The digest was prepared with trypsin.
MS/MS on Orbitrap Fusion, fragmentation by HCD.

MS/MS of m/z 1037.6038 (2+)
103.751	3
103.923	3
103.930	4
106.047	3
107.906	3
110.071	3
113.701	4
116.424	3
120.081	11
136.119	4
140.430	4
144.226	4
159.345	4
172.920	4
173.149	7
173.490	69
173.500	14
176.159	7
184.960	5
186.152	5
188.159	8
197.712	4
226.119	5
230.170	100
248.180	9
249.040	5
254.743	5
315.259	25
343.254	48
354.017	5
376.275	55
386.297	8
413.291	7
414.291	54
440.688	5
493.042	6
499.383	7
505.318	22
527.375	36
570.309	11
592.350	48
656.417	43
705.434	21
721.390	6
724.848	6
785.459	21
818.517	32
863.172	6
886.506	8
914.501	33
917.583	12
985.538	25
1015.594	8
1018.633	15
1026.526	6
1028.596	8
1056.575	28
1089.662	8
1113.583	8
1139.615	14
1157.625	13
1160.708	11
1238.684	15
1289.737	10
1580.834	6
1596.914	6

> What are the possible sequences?
  [TMT6plex]-LALEEEAATVLISEK[TMT6plex] (confidence 0.99)

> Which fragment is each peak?
230.170: intact tag, 315.259: a1, 343.254: b1, 376.275: y1, 386.297: a2, 414.291: b2, 499.383: a3, 505.318: y2, 527.375: b3, 592.350: y3, 656.417: b4, 705.434: y4, 785.459: b5, 818.517: y5, 886.506: a6, 914.501: b6, 917.583: y6, 985.538: b7, 1018.633: y7, 1028.596: parent-H2O++, 1056.575: b8, 1089.662: y8, 1139.615: b9-H2O, 1157.625: b9, 1160.708: y9, 1238.684: b10-H2O

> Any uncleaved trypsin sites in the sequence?
No missed sites.

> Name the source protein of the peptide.
Titin (A0A480SN35), residues 27783 to 27797; the same sequence is also encoded elsewhere (other genes: 19).